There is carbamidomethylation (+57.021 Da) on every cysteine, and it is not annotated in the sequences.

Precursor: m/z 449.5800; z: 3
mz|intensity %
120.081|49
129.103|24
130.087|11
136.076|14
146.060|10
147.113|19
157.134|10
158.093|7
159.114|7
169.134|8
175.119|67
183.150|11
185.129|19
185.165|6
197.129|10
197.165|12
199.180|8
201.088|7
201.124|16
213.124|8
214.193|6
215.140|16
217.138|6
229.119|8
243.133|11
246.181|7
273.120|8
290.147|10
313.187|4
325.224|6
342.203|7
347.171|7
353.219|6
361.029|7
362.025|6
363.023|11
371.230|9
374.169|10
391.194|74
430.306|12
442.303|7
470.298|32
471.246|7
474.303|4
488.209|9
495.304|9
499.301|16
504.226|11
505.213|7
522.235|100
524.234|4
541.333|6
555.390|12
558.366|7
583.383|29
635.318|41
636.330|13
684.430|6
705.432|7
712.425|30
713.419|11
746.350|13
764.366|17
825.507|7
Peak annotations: 158.093 = y1-NH3, 175.119 = y1, 201.124 = internal EV-CO, 214.193 = a2, 215.140 = internal IE-CO, 229.119 = internal EV, 243.133 = internal IE, 273.120 = y2-NH3, 290.147 = y2, 342.203 = internal IEV, 353.219 = b3-H2O, 371.230 = b3, 374.169 = y3-NH3, 391.194 = y3, 442.303 = a4, 470.298 = b4, 471.246 = internal EVIE, 504.226 = y4-H2O, 505.213 = y4-NH3, 522.235 = y4, 555.390 = a5, 583.383 = b5, 635.318 = y5, 684.430 = a6, 712.425 = b6, 746.350 = y6-H2O, 764.366 = y6, 825.507 = b7
Potential peptides:
- KIEVIEIMTDR [90%]
PTMs: none; Theoretical neutral mass: 1345.7275 Da; Mass error: -6.9 ppm; Bond coverage: 8 of 10; Neutral mass: 1345.718 Da; Stretches of unproven order: K1-E3

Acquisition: The material is from Homo sapiens. Ion dissociation was performed by HCD.